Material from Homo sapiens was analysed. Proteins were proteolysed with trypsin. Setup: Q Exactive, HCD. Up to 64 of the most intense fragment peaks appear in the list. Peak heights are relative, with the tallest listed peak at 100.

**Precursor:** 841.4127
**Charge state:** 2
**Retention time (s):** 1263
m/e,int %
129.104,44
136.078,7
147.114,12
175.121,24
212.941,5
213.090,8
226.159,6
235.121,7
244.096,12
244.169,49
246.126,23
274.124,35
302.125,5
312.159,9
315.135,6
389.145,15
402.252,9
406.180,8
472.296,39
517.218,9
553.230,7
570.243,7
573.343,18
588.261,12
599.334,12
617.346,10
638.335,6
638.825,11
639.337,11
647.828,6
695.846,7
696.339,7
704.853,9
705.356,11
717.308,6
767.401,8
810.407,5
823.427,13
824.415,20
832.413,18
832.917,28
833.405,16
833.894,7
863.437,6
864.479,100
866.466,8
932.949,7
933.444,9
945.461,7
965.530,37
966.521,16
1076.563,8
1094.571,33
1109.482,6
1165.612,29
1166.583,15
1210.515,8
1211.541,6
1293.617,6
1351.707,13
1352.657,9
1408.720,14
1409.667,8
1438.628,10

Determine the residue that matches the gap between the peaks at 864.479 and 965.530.
The separation is 101.051, consistent with threonine (T) at residue mass 101.048.

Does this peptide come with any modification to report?
No modification to report.

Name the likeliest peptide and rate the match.
SWDQAETPGHTPSLR
Confidence in the match: 0.99
Other contenders: none

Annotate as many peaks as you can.
175.121 [y1]; 244.096 [int. DQ]; 246.126 [a2]; 274.124 [b2]; 315.135 [int. DQA]; 389.145 [b3]; 472.296 [y4]; 570.243 [b5-H2O]; 573.343 [y5]; 638.335 [y12-H2O^2+]; 638.825 [y12-NH3^2+]; 695.846 [y13-H2O^2+]; 696.339 [y13-NH3^2+]; 704.853 [y13^2+]; 705.356 [y13^2+ iso1]; 832.413 [precursor-H2O^2+]; 832.917 [precursor-H2O^2+ iso1]; 864.479 [y8]; 965.530 [y9]; 1076.563 [y10-H2O]; 1094.571 [y10]; 1109.482 [b10]; 1165.612 [y11]; 1210.515 [b11]